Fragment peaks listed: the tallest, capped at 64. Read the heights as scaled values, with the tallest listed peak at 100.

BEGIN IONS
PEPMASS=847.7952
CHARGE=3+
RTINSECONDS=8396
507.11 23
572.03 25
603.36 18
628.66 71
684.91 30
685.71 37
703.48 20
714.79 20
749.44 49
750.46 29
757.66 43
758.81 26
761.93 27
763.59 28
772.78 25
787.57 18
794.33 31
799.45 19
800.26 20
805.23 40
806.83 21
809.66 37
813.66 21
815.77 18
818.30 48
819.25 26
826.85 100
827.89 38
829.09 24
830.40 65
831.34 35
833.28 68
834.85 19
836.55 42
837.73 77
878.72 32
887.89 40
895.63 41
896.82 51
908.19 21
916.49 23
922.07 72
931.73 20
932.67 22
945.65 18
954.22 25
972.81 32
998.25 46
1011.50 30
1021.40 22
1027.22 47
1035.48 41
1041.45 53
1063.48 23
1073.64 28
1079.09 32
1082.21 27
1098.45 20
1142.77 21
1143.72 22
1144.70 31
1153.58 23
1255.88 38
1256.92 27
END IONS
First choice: [+43.0058]-QQLNAQREMILELSSPVITLSK (confidence 0.85); or something unlisted (confidence 0.15)
Modifications: carbamylation on the N-terminus | Chemical formula: C109H189N31O36S | Explained intensity: 20% | Bonds covered: 10 of 21 | Protein: RsbT co-antagonist protein RsbRB (rsbRB, O34860) | Taxon: Bacillus subtilis | Observed mass: 2540.364 Da
Peak identities: b(9)++ = 572.03, b(10)++ = 628.66, b(11)++ = 684.91, b(12)++ = 749.44, y(7) = 757.66, y(7) isotope = 758.81, y(15)++ = 830.40, y(9) = 931.73, b(16)-H2O++ = 932.67, y(17)++ = 972.81, b(8) = 1011.50, b(19)++ = 1098.45

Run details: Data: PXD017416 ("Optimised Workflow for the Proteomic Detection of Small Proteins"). The specimen is from Bacillus subtilis subsp. subtilis str. 168. Sample details: strain: 168 trp+; material: cells; extract: Lys-C digest; method: LTQ Orbitrap Elite, CID. The technique used to fragment the peptides was CID. Fragment masses are of low resolution, good to about 0.5 m/z.